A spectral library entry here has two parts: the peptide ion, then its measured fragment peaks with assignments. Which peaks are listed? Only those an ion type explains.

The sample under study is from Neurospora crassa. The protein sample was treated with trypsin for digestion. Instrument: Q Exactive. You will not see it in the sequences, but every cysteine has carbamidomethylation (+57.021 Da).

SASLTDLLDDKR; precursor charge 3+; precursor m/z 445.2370
112.087	3	Imm-R-NH3
131.082	95	a2
152.108	2	y2 2+
159.077	32	b2
173.129	100	SL-CO internal
175.120	27	y1
187.145	3	LT-CO internal
197.129	13	LT-H2O internal
201.124	46	SL internal
209.624	7	y3 2+
215.140	2	LT internal
217.082	10	TD internal
246.108	2	b3
284.162	3	SLT-H2O internal
286.188	3	y2-NH3
302.171	3	SLT internal
303.215	70	y2
312.156	3	LTD-H2O internal
330.166	10	LTD internal
380.221	8	y6 2+
418.242	11	y3
437.736	3	y7 2+
488.256	8	y8 2+
516.241	2	y4-NH3
533.270	24	y4
646.353	31	y5
759.445	20	y6
857.437	3	y7-NH3
874.468	18	y7
975.512	20	y8
Chance of being right: 0.99

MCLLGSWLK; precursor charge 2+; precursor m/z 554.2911
104.054	91	Imm-M
129.103	31	y1-H2O
130.087	15	y1-NH3
147.113	22	y1
159.092	100	Imm-W
260.198	28	y2
264.083	17	a2
292.079	64	b2
331.140	18	GSW internal
405.163	11	b3
444.224	22	LGSW internal
446.278	16	y3
590.332	40	y5
703.414	41	y6
816.498	30	y7
976.531	11	y8
Chance of being right: 0.99

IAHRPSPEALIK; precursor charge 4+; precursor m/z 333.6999
102.056	12	Imm-E
110.072	23	Imm-H
112.088	5	Imm-R-NH3
129.103	80	y1-H2O
130.087	71	y1-NH3
147.113	100	y1
157.134	28	a2
185.092	5	PS internal
185.129	22	b2
187.145	4	y3 2+
209.103	9	AH internal
227.103	9	PE internal
242.187	5	y2-H2O
260.198	42	y2
288.173	20	b5 2+
294.168	11	HR internal
322.685	17	b6-H2O 2+
331.691	33	b6 2+
371.211	5	b7-H2O 2+
373.281	12	y3
444.317	11	y4
444.738	12	b8 2+
644.365	19	b6-H2O
662.370	11	b6
888.466	8	b8
Chance of being right: 0.99

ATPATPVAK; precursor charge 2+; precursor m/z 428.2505
129.103	100	y1-H2O
130.087	29	y1-NH3
141.103	48	PA-CO internal
145.098	48	a2
147.113	38	y1
155.083	3	b2-H2O
169.098	57	PA internal
169.134	10	PV-CO internal
171.113	8	VA internal
173.093	29	b2
181.098	8	TP-H2O internal
197.129	11	PV internal
199.108	10	TP internal
200.141	13	y2-H2O
218.150	38	y2
252.135	8	b3-H2O
268.165	15	PVA internal
270.146	23	b3
298.176	4	TPV internal
323.172	10	b4-H2O
333.204	20	y7-H2O 2+
342.209	65	y7 2+
369.215	8	ATPV internal
414.272	70	y4
466.266	10	PATPV internal
497.308	10	y5-H2O
515.321	37	y5
537.302	3	PATPVA internal
568.349	14	y6-H2O
586.357	39	y6
683.410	30	y7
Chance of being right: 0.99